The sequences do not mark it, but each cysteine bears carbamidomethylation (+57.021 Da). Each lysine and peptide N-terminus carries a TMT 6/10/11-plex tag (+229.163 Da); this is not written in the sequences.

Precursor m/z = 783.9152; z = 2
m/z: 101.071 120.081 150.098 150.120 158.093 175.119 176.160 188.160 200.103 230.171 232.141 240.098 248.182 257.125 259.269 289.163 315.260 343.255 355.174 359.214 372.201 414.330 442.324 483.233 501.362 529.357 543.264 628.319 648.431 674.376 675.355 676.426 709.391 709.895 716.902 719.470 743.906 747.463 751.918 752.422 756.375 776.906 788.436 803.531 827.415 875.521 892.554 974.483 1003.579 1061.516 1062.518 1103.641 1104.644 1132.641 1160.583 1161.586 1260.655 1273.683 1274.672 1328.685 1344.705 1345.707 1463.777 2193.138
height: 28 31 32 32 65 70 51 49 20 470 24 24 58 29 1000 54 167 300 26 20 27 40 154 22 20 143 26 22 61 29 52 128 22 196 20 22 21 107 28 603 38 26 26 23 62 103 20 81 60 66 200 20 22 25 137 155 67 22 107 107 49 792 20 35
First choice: LVSFAQQQM(ox)GGR
Conf.: confident, 99%
PTMs: oxidation on M9 | Elemental formula: C64[13C]4H112N19[15N]O20S | Error: -1.8 ppm | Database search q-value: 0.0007 | Protein match: Small, acid-soluble spore protein B (sspB, P04832) | Position in protein: 54-65 | Residues the ladder does not order: Q8-M9
Assignments: 230.171 = cleaved tag; 343.255 = b1; 315.260 = a1; 1161.586 = y11-64+i; 442.324 = b2; 529.357 = b3; 1160.583 = y11-64; 676.426 = b4; 747.463 = b5; 875.521 = b6; 974.483 = y9-64; 175.119 = y1; 1260.655 = b9-18; 1061.516 = y10-64; 158.093 = y1-17; 827.415 = y8-64; 648.431 = a4; 1003.579 = b7; 289.163 = y3; 414.330 = a2; 756.375 = y7-64; 120.081 = immonium F; 751.918 = precursor-64(2+); 101.071 = immonium Q; 372.201 = y4-64; 232.141 = y2; 628.319 = y6-64; 719.470 = a5; 501.362 = a3

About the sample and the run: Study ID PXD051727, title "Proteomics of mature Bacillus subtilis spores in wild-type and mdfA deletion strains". Source organism: Bacillus subtilis PY79. Experimental condition: strain: PY79; material: mature spores; extract: high pH reversed-phase peptide fraction; fraction: 7. Enzyme: trypsin. The spectra were recorded on Orbitrap Fusion.